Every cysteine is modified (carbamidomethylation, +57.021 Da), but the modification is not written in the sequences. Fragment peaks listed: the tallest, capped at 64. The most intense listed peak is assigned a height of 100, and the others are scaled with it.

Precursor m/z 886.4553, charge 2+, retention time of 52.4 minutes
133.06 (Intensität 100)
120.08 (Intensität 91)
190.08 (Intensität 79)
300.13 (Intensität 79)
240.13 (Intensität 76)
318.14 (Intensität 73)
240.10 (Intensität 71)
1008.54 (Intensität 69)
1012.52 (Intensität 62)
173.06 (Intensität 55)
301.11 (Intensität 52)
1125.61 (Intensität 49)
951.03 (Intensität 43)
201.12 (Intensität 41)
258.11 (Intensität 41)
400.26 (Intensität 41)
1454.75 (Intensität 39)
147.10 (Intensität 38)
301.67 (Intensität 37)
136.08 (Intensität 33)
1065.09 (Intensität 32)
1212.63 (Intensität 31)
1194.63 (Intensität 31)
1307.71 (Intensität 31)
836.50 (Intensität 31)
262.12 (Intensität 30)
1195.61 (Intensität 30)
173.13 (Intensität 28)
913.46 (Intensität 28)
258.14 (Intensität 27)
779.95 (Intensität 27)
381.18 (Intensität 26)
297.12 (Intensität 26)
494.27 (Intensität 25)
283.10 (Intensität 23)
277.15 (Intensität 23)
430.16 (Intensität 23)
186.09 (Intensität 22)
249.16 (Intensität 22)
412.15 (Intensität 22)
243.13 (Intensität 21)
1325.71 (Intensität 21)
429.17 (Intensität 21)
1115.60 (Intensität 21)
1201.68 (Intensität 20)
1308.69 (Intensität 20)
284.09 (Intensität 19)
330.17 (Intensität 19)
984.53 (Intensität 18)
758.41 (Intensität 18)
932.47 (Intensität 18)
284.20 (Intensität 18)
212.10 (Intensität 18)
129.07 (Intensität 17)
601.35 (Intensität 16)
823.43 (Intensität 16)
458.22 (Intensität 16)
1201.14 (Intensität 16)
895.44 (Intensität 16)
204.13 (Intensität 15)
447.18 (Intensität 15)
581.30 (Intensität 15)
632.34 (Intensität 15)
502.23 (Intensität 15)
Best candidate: GSIFNLGSHVLSLEQGN 99%
Modifications: none
Calculated monoisotopic mass: 1770.8901 Da
Precursor error: +3.4 ppm
Matched intensity: 65%
Backbone bonds with an ion: 10 of 16
Species: Mus musculus
Termini: one end was not made by the enzyme
Labelled peaks:
120.08  F immonium
133.06  y1
173.06  y2-NH3
173.13  int SI-CO
186.09  int QG
190.08  y2
201.12  int SI
240.10  int EQ-H2O
240.13  b3-H2O
243.13  int LE
258.11  int EQ
258.14  b3
262.12  int FN
300.13  y3-H2O
301.11  y3-NH3
318.14  y3
330.17  int SLE
429.17  y4-H2O
430.16  y4-NH3
447.18  y4
458.22  int SLEQ
502.23  b5-NH3
632.34  b6
895.44  b9-H2O
913.46  b9
984.53  a10
1012.52  b10
1125.61  b11
1194.63  b12-H2O
1195.61  b12-NH3
1212.63  b12
1307.71  b13-H2O
1308.69  b13-NH3
1325.71  b13
1454.75  b14

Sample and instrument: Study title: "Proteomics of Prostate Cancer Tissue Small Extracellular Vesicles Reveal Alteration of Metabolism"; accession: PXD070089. The sample material stems from Mus musculus. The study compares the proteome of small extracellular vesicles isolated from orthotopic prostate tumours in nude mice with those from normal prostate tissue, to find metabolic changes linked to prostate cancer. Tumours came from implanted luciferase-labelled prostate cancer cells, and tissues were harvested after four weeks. Conditions of this sample: material: prostate tissue small extracellular vesicles; extract: ultracentrifugation with iodixanol density cushion. The digestion used trypsin. Run on Q Exactive HF, fragmented with HCD.